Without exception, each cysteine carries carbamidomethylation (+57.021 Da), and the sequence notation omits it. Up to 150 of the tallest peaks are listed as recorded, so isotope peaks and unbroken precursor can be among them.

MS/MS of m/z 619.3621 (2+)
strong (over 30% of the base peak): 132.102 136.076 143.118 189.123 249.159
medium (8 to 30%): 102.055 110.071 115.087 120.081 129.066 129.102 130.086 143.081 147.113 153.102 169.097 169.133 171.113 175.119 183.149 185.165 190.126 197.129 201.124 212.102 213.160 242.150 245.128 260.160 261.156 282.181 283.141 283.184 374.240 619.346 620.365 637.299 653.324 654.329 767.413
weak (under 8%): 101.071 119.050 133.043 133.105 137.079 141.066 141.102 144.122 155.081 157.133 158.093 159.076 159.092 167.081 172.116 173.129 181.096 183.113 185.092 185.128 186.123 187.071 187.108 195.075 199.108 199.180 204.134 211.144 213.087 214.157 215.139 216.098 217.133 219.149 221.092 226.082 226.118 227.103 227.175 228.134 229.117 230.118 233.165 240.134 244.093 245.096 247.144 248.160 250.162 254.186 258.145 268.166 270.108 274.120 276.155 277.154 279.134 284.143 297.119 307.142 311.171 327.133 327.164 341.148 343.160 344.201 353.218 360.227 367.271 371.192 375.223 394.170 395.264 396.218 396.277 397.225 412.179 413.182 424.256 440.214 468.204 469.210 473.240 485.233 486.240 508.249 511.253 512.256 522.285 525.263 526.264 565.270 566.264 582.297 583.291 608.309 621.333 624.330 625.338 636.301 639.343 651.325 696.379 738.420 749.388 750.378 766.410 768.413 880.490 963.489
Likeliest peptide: AAVENPAIIVAGL
Estimated probability: 0.99
Modifications: none
Chemical formula: C56H96N14O17
Monoisotopic mass: 1236.7078 Da
Error: +1.5 ppm
Explained intensity: 19%
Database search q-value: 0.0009
Taxon: Drosophila melanogaster
Precursor neutral mass: 1236.710 Da
Stretches of unproven order: P6-A7, I9-V10
Identified fragments:
immonium E	102.055
a2	115.087
y1	132.102
y1 iso1	133.105
b2	143.081
y2-18	171.113
y2-18 iso1	172.116
y2	189.123
y2 iso1	190.126
a3	214.157
b3	242.150
y3	260.160
b4	371.192
b5-17	468.204
b5-17 iso1	469.210
b5	485.233
b5 iso1	486.240
b7-17	636.301
b7	653.324
b8-17	749.388
b8	766.410

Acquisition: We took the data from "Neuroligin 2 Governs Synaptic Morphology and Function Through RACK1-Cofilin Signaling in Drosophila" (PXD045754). Origin (species): Drosophila melanogaster. The sample: extract: affinity pull-down. The digesting enzyme was trypsin. Setup: Q Exactive, HCD.